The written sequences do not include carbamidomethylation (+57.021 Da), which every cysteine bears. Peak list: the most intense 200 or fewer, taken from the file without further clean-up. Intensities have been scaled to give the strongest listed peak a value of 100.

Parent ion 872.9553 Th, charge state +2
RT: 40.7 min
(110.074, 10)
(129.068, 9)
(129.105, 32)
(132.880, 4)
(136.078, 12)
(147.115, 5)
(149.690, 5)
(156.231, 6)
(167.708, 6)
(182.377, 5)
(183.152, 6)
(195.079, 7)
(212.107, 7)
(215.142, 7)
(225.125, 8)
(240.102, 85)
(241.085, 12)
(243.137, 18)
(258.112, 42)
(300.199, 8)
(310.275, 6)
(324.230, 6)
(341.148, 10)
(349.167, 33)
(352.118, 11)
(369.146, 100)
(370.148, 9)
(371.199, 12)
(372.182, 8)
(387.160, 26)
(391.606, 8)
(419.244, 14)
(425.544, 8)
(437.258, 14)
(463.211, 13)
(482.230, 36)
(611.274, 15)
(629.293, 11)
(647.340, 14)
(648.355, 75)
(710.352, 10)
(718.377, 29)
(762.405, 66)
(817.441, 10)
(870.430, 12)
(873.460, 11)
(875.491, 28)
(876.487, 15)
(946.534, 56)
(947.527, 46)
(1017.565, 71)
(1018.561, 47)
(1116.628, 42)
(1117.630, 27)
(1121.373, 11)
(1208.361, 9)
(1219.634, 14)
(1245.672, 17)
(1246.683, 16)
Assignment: EQELEVAAINPNHPLA (almost certain, 99%)
Mods: none; Chemical formula: C76H121N21O26; Calculated mass: 1743.8792 Da; Mass error: +9.7 ppm; Explained intensity: 77%; Measured neutral mass: 1743.896 Da; Order taken from the database: E1-Q2, P11-N12, P14-A16
Assignments:
y3	300.199
y4	437.258
y6	648.355
y7	762.405
y8	875.491
y9	946.534
y10	1017.565
y11	1116.628
y12	1245.672
b2	258.112
b3	387.160
b5	629.293
b8	870.430
y4-H2O	419.244
b2-H2O	240.102
b2-NH3	241.085
b3-H2O	369.146
b4-H2O	482.230
b5-H2O	611.274
b6-H2O	710.352
internal NP	212.107
internal EL-CO	215.142
internal EL-H2O	225.125
internal EL	243.137
internal PNH	349.167
internal QEL	371.199
internal ELE	372.182
internal NPNH	463.211
H immonium	110.074
b3-H2O isotope	370.148
y8 isotope	876.487
y10 isotope	1018.561
y11 isotope	1117.630
y12 isotope	1246.683

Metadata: Sampled organism(s): Homo sapiens. Fragmented by HCD.